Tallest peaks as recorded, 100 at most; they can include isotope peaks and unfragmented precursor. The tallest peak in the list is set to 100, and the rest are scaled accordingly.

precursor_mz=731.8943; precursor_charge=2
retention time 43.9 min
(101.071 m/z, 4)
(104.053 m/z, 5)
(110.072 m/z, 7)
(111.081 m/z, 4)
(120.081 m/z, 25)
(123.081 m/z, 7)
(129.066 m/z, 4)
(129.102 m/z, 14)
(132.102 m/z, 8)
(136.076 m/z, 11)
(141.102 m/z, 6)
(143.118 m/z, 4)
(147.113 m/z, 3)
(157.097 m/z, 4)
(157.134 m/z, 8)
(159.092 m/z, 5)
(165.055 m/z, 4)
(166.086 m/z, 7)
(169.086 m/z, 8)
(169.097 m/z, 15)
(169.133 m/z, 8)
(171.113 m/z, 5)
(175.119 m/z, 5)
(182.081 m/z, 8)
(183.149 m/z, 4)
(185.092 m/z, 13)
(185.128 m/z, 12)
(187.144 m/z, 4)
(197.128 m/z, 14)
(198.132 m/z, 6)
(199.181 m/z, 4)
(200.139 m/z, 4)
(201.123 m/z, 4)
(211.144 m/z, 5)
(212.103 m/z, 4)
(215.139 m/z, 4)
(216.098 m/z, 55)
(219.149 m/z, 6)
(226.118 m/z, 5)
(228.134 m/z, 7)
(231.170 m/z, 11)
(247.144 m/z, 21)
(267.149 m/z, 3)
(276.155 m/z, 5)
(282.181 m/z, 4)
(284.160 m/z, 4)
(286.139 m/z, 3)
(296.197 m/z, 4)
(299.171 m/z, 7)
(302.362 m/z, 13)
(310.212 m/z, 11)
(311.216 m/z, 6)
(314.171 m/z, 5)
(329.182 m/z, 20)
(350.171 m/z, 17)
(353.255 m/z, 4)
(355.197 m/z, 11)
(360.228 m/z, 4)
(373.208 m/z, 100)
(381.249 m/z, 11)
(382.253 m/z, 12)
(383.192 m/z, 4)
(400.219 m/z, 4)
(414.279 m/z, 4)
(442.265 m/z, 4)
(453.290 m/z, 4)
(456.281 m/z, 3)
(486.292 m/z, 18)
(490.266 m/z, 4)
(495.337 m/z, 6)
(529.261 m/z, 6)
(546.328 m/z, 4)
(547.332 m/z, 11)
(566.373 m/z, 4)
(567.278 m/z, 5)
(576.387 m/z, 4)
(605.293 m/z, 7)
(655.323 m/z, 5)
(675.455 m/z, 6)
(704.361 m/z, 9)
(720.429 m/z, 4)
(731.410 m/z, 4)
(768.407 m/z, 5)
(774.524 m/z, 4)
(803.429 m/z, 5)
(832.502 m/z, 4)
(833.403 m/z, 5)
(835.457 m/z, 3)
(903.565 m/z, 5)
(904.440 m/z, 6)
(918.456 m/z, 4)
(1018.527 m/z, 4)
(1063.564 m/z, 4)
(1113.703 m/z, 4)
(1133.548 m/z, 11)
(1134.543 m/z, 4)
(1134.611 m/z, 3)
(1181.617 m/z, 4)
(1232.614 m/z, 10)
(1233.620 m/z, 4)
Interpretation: TNLAEVDFKDVVL [firm, 99%]
Modified residues: none
Precursor error: +1.7 ppm
Bond coverage: 10 of 12
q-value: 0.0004
Source protein: Type 4 coupling protein DotL (dotL, Q5ZYC6)
Location: 360-372
Neutral mass: 1461.774 Da
Assignments: y_1+ +L at 132.102; y_2+ +V at 231.170; y_6+ at 720.429; y_7+ +D at 835.457; y_9+ +EV at 1063.564; y_10+ +A at 1134.611; b_2+ +TN at 216.098; b_3+ +L at 329.182; b_4+ +A at 400.219; b_5+ +E at 529.261; b_9+ at 1018.527; b_10+ +D at 1133.548; b_10++ at 567.278; b_11+ +V at 1232.614; b_4-NH3+ at 383.192; NLA internal at 299.171; LAE internal at 314.171; KDVV internal at 442.265; VDFK internal at 490.266; imm(F) at 120.081; b_10+ isotope at 1134.543; b_11+ isotope at 1233.620

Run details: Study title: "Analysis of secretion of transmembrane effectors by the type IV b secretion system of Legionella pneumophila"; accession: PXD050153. The sample was taken from Legionella pneumophila. Proteins were cut into peptides with trypsin. Acquired on Q Exactive with HCD.